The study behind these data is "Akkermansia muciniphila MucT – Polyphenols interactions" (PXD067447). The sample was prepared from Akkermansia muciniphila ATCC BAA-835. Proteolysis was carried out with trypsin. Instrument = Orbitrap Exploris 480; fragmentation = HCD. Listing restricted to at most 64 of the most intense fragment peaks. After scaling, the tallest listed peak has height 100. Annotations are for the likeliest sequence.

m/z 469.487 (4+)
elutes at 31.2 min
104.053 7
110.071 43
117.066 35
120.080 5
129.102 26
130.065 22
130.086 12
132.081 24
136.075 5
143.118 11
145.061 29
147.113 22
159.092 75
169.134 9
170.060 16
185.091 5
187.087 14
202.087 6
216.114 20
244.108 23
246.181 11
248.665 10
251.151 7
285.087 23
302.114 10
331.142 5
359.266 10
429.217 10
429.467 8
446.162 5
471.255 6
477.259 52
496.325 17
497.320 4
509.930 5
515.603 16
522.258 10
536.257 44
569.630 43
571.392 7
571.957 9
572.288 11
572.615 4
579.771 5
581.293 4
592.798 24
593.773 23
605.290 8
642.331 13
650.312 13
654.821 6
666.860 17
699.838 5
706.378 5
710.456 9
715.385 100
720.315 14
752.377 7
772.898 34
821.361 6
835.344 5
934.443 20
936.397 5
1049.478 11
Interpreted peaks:
147.113  y1
246.181  y2
359.266  y3
496.325  y4
248.665  y4²⁺
710.456  y6
666.860  y11²⁺
715.385  y12²⁺
477.259  y12³⁺
772.898  y13²⁺
515.603  y13³⁺
145.061  b2
331.142  b3
129.102  y1-H2O
130.086  y1-NH3
706.378  y12-H2O²⁺
117.066  a2
216.114  GW-CO internal
244.108  GW internal
251.151  LH internal
302.114  WD internal
605.290  PYRGM internal
720.315  PYRGMD internal
104.053  immonium M
110.071  immonium H
136.075  immonium Y
159.092  immonium W
Match: SGWDPYRGMDTLHLVK (0.99)
Mods: none
Calculated mass: 1873.9145 Da
Cleavages seen: 9 of 15
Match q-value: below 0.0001
Source protein: Helicase ATP-dependent domain protein (Amuc_1633, B2UM09)
Residues: 310-325
Species: Akkermansia muciniphila
Measured neutral mass: 1873.919 Da